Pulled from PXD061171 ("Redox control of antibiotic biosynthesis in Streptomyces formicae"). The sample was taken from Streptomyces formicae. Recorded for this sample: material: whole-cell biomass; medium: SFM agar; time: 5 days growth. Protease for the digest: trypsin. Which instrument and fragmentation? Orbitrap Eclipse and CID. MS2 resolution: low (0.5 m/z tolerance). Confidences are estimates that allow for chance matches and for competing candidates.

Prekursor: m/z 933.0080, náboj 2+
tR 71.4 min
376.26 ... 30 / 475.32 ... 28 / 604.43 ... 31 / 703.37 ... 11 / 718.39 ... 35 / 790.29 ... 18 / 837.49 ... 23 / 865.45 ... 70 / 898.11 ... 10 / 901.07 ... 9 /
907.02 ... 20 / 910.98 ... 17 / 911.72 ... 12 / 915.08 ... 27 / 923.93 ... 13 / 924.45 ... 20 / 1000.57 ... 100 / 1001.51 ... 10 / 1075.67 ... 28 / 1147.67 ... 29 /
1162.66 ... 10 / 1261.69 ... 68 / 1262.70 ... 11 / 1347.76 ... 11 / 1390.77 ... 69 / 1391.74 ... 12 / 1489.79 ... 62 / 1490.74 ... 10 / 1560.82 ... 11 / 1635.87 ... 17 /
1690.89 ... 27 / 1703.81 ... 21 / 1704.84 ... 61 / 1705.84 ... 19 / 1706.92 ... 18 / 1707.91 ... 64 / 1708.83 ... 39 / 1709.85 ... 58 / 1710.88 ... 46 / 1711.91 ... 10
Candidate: (+304.21)-AVENFPISGQTLER (0.99)
Modifications: a TMTpro tag on the N-terminus; Formula: C76[13C]7H134N20[15N]2O26; Share of listed intensity explained: 60%; Cleavages seen: 9 of 13; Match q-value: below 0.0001; From protein: Fumarate hydratase class II (fumC, A0A291QF94); Location: 38-51
Peak assignments: 1000.57 [y9]; 865.45 [b5]; 1390.77 [y12]; 1261.69 [y11]; 1489.79 [y13]; 718.39 [b4]; 604.43 [b3]; 376.26 [b1]; 1147.67 [y10]; 1075.67 [b7]; 475.32 [b2]; 1690.89 [b13]; 837.49 [a5]; 790.29 [y7]; 923.93 [precursor-H2O++]; 1391.74 [y12 isotope]; 1347.76 [b10]; 1262.70 [y11 isotope]; 703.37 [y6]; 1162.66 [b8]; 1001.51 [y9 isotope]; 1490.74 [y13 isotope]